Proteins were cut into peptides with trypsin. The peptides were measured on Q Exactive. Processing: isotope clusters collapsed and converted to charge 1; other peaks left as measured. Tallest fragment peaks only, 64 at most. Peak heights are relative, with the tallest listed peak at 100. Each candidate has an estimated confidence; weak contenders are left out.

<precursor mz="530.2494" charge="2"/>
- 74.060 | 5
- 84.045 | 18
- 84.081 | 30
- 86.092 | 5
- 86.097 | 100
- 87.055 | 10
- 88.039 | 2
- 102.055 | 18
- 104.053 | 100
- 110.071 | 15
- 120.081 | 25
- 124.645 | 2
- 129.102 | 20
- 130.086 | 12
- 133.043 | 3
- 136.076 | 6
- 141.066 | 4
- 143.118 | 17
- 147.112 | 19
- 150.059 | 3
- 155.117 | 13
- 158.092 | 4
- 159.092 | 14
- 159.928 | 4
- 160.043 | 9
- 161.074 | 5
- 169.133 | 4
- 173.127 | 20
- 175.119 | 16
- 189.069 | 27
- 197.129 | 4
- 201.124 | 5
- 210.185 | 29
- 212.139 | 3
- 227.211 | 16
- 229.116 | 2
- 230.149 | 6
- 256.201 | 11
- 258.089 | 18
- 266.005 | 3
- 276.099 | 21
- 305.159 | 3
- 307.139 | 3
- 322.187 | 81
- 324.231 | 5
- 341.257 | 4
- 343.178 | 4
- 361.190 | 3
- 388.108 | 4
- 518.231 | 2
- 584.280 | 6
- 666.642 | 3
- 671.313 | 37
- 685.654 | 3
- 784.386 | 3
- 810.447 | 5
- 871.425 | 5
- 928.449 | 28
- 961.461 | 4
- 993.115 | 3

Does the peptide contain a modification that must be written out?
No, none to report.

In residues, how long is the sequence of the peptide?
9 residues in total.

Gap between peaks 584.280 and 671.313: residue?
The peaks are 87.033 apart, matching serine (S) with residue mass 87.032.

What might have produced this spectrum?
MGSISFDFR
Match probability: 99%

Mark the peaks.
175.119 → y1
322.187 → y2
584.280 → y4
671.313 → y5
784.386 → y6
871.425 → y7
928.449 → y8
189.069 → b2
276.099 → b3
158.092 → y1-NH3
305.159 → y2-NH3
258.089 → b3-H2O
161.074 → a2
173.127 → int(SI-CO)
201.124 → int(SI)
86.097 → L/I immonium
88.039 → D immonium
104.053 → M immonium
120.081 → F immonium